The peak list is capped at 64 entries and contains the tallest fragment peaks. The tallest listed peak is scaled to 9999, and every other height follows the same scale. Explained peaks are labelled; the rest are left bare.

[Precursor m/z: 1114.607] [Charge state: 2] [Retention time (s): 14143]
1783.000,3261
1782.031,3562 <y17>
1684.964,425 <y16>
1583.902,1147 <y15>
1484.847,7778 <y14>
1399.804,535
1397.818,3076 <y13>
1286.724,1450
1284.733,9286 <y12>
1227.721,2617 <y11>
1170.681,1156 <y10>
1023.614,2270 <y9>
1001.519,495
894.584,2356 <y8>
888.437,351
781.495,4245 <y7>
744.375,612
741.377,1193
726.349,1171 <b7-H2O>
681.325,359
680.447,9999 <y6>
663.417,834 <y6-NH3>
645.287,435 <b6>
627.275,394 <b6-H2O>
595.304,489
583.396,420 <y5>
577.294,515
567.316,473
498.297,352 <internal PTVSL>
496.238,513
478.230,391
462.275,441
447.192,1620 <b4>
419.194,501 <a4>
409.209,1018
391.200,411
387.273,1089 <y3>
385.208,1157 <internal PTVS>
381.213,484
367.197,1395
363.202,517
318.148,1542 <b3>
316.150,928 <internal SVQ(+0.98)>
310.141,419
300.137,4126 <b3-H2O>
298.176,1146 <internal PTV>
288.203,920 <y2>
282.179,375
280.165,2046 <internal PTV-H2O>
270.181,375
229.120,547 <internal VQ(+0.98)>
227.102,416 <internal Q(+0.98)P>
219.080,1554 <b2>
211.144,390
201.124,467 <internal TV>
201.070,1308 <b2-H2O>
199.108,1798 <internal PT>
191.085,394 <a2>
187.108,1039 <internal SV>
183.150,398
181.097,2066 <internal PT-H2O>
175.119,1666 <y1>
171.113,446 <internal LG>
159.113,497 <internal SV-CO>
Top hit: MSVQ(+0.98)PTVSLGGFEITPPVVLR
Confidence: 99%
Mods: deamidation on Q4 | Chemical formula: C101H166N24O30S | Calculated mass: 2227.1922 Da | Intensity explained: 82% | From protein: Nucleophosmin (NPM1, P06748) | Order taken from the database: M1-S2, P17-V18

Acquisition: This sample is of Homo sapiens origin. The sample: material: cell line; strain: HEYA8. Digested with trypsin. The technique used to fragment the peptides was HCD.